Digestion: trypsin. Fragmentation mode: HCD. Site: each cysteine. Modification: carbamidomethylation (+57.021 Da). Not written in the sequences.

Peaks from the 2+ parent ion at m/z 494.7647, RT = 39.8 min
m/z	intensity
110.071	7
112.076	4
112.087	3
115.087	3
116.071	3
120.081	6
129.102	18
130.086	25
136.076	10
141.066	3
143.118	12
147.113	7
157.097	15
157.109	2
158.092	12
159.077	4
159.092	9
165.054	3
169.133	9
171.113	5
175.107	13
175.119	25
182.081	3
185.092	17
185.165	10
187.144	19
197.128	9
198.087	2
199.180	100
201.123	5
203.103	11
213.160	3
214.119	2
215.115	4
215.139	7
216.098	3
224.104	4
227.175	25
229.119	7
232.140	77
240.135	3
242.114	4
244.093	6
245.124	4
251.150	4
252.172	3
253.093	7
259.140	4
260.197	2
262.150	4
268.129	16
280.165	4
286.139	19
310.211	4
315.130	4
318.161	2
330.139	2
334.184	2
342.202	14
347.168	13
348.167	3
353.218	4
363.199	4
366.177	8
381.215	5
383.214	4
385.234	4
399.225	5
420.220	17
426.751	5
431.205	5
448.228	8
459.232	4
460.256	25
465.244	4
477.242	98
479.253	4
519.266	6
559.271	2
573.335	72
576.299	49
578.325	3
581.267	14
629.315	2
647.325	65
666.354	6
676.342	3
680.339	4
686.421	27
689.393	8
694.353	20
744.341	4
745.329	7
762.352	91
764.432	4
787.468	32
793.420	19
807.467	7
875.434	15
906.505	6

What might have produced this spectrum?
ILN[+0.9840]AGAWSR - 0.99

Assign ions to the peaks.
175.119 y1, 262.150 y2, 448.228 y3, 519.266 y4, 647.325 y6, 762.352 y7, 875.434 y8, 227.175 b2, 342.202 b3, 157.109 y1-H2O, 158.092 y1-NH3, 245.124 y2-NH3, 431.205 y3-NH3, 629.315 y6-H2O, 744.341 y7-H2O, 745.329 y7-NH3, 199.180 a2, 244.093 internal N[+0.9840]AG, 315.130 internal N[+0.9840]AGA, 112.087 imm(R-NH3), 159.092 imm(W)

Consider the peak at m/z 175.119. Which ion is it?
m/z 175.119 corresponds to y1, i.e. the last residue (R), charge 1+.

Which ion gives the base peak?
m/z 199.180 = a2; the first 2 residues (IL), charge 1+, minus CO.